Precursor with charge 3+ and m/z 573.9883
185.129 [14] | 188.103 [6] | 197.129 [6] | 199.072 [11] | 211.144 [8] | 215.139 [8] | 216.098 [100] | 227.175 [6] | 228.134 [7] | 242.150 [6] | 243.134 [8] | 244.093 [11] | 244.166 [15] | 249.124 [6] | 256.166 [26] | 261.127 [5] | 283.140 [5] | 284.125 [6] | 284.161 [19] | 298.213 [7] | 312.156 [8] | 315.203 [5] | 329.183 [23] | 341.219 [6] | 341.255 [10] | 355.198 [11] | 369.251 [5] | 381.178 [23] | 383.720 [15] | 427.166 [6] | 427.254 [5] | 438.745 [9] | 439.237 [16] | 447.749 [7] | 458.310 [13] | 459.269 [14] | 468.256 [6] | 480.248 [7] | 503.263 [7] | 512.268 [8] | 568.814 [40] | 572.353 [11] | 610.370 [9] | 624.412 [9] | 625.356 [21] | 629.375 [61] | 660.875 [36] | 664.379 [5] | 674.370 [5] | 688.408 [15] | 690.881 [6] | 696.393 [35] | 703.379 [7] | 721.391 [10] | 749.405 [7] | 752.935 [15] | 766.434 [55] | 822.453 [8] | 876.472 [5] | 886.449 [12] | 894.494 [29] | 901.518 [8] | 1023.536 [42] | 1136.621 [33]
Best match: TNLAAILEQHGIANVR, 99%
Molecular formula: C74H126N24O23 | Calculated monoisotopic mass: 1718.9428 Da | Error: +0.2 ppm | Species: Chlorobaculum tepidum | Neutral mass: 1718.943 Da | Stretches of unproven order: T1-N2, A13-R16
What each peak is:
185.129  int(LA)
188.103  a2
199.072  b2-NH3
215.139  int(LE-CO)
216.098  b2
227.175  int(IL)
228.134  int(NL)
242.150  int(GIA)
243.134  int(LE)
256.166  int(LAA)
298.213  int(AIL)
312.156  b3-NH3
329.183  b3
369.251  int(LAAI)
383.720  y7(2+)
427.254  int(AILE)
439.237  y8-NH3(2+)
447.749  y8(2+)
459.269  y4
503.263  y9-H2O(2+)
512.268  y9(2+)
568.814  y10(2+)
572.353  y5
625.356  y11(2+)
629.375  y6
660.875  y12(2+)
696.393  y13(2+)
749.405  y7-NH3
752.935  y14(2+)
766.434  y7
894.494  y8
1023.536  y9
1136.621  y10

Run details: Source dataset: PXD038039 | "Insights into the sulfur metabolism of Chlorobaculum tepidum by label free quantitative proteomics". In terms of species, the sample is from Chlorobaculum tepidum TLS. Digested with trypsin. The experiment used HCD for fragmentation.